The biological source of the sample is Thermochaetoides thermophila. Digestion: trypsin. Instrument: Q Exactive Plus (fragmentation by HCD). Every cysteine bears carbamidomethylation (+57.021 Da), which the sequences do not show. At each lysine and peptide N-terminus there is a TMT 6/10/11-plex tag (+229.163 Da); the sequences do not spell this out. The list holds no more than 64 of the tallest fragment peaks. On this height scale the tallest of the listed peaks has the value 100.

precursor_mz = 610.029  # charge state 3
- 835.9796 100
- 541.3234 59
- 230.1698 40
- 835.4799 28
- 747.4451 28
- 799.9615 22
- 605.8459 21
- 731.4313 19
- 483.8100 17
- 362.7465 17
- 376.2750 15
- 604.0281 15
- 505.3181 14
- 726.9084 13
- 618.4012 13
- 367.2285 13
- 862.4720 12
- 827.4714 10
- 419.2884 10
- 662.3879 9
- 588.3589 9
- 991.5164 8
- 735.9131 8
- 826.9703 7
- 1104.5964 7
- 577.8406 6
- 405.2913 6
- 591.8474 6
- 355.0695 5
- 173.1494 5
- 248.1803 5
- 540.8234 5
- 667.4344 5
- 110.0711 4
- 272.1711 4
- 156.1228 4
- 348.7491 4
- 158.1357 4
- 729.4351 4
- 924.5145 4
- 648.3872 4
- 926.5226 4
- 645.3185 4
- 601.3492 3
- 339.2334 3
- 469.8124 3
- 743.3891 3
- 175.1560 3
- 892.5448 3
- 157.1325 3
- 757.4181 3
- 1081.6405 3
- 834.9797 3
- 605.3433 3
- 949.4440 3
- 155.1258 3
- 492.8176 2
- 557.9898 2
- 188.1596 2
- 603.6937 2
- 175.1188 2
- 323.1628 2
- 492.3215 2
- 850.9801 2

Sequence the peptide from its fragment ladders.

The neutral mass calculated from the precursor m/z 610.029 and charge 3+ is 1827.065 Da.

The y-ion series, read from the C-terminus, with a start of 19.018 (water plus a proton):
y1 376.2750: +357.2572 = K(+229.16)
y2 505.3181: +129.0431 = E
y3 618.4012: +113.0831 = L/I
y4 747.4451: +129.0439 = E
y5 862.4720: +115.0269 = D
y6 991.5164: +129.0444 = E
y7 1104.5964: +113.0800 = L/I
Difference between MH+ and the last y ion: 723.48 = perhaps H + K(+229.16), after taking off the terminal +229.16 (order unknown)

b ladder as read from the N-terminus, with a proton (1.007) as the base:
b1 367.2285: +366.2212 = H with the terminal +229.16
b ion 1081.6405: +714.4120 = residues not identified by this step

b 367.2285 plus y 1104.5964 differs from the neutral mass plus two protons by 357.25 = K(+229.16)

Assigned peptide HKIEDELEK, theoretical mass 1827.071 Da. Note that the steps do not separate L from I.

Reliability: almost certain, 99%
Fragment matches: H immonium (110.07); tag ion (230.17); a1+ (339.23); b2++ (362.75); b1+ (367.23); y1+ (376.28); b3++ (419.29); b4++ (483.81); y2+ (505.32); b5++ (541.32); parent-H2O+++ (604.03); b6++ (605.85); y3+ (618.40); b7++ (662.39); b8++ (726.91); y4-H2O+ (729.44); y8++ (731.43); y4+ (747.45); y5+ (862.47); y6+ (991.52); b5+ (1081.64); y7+ (1104.60)